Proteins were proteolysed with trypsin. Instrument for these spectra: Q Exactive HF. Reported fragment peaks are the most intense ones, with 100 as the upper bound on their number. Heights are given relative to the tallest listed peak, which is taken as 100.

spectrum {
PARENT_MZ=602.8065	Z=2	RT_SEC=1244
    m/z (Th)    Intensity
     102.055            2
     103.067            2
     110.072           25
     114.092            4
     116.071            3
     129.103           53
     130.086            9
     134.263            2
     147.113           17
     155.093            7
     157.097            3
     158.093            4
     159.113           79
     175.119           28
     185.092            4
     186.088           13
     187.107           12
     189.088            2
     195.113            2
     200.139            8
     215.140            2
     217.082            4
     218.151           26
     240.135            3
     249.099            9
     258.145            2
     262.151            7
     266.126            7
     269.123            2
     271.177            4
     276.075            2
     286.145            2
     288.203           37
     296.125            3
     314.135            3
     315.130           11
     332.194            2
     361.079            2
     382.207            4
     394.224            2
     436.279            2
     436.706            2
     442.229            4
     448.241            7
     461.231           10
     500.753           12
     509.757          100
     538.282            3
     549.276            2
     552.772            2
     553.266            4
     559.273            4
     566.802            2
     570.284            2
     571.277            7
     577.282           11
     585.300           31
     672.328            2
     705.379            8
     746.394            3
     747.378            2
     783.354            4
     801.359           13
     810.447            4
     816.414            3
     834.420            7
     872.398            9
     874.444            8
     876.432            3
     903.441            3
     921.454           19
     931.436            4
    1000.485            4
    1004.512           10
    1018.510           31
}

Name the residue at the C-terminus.
The residue is lysine (K).

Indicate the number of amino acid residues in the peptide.
Residue count: 11.

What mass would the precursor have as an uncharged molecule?
It comes to 1203.598 Da, via (m/z − 1.00728) × 2.

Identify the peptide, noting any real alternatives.
SVPSEKETEAK
Conf.: 0.99
Next best: n/a

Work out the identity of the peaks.
509.76: y(9)(2+)
159.11: a(2)
129.10: y(1)-H2O
1018.51: y(9)
218.15: y(2)
921.45: y(8)
147.11: y(1)
500.75: y(9)-H2O(2+)
187.11: b(2)
577.28: y(5)
461.23: y(8)(2+)
130.09: y(1)-NH3
200.14: y(2)-H2O
705.38: y(6)
448.24: y(4)
834.42: y(7)
571.28: internal-PSEKE
442.23: internal-PSEK
559.27: y(5)-H2O
185.09: internal-PS
217.08: internal-SE
240.14: internal-EK-H2O
157.10: internal-PS-CO
903.44: y(8)-H2O
296.13: internal-PSE-H2O
314.14: internal-PSE
816.41: y(7)-H2O
102.06: imm E
189.09: internal-SE-CO
258.15: internal-EK

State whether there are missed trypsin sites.
Yes, 1: after K6.

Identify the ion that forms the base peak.
Identity of m/z 509.757: y(9)(2+) - the last 9 residues (PSEKETEAK), charge 2+.

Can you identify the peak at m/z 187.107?
At m/z 187.107 the ion is b(2), which denotes the first 2 residues (SV), charge 1+.

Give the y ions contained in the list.
y1, y2, y4, y5, y6, y7, y8 and y9.